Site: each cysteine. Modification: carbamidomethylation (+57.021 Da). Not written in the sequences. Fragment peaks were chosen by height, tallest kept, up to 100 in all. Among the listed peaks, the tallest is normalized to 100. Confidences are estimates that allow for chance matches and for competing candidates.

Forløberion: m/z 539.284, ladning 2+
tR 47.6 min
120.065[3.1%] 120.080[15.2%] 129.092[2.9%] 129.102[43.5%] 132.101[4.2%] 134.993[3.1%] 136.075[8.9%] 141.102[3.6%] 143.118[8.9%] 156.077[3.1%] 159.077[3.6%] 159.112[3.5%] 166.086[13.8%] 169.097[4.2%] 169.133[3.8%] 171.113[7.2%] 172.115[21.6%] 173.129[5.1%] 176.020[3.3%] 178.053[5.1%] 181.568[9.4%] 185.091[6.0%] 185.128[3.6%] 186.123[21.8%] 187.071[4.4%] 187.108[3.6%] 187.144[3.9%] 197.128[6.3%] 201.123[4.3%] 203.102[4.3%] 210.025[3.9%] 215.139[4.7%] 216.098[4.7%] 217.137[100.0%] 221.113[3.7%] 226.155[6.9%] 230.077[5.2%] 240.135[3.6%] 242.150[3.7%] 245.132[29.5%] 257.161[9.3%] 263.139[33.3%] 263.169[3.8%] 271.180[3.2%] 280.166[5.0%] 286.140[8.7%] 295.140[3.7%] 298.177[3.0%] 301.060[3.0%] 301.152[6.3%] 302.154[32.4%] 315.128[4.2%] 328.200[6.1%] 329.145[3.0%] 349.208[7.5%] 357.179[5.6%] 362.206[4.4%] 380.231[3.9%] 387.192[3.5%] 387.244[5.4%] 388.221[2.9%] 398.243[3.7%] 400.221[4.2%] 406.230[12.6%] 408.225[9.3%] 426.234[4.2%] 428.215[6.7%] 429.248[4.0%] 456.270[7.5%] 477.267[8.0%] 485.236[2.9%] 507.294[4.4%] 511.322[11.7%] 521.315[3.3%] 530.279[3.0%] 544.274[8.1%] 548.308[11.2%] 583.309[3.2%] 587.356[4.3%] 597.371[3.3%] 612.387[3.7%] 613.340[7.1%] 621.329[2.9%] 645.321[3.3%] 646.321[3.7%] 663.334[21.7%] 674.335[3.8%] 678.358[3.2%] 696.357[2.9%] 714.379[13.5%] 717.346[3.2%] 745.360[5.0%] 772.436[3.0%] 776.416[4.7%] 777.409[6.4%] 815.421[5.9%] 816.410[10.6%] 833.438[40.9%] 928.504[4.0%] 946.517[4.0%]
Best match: MLGLDAAGKTT (0.99)
Formula: C45H80N12O16S; Theoretical neutral mass: 1076.5536 Da; Intensity explained: 42%; Cleavages seen: 10 of 10; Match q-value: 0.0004; Protein: ADP-ribosylation factor 6 (ARF6, P62330); Protein's organism: Homo sapiens; Precursor neutral mass: 1076.553 Da; Peptide ends: one end was not made by the enzyme
Peak assignments: y1 (120.065), y2 (221.113), y3 (349.208), y4 (406.230), y5 (477.267), y6 (548.308), y7 (663.334), y8 (776.416), y9 (833.438), y10 (946.517), b2 (245.132), b3 (302.154), y2-H2O (203.102), y4-H2O (388.221), y7-H2O (645.321), y9-H2O (815.421), y9-NH3 (816.410), y10-H2O (928.504), a2 (217.137), prec-H2O++ (530.279), internal-AGK (257.161), internal-GLD (286.140), internal-DAAG (315.128), internal-AAGK (328.200), internal-GLDA (357.179)

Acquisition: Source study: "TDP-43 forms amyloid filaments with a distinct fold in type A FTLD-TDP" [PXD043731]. The origin of the sample is Homo sapiens. The peptides result from digestion with chymotrypsin. The mass spectrometer used was Orbitrap Eclipse, with HCD as the fragmentation method.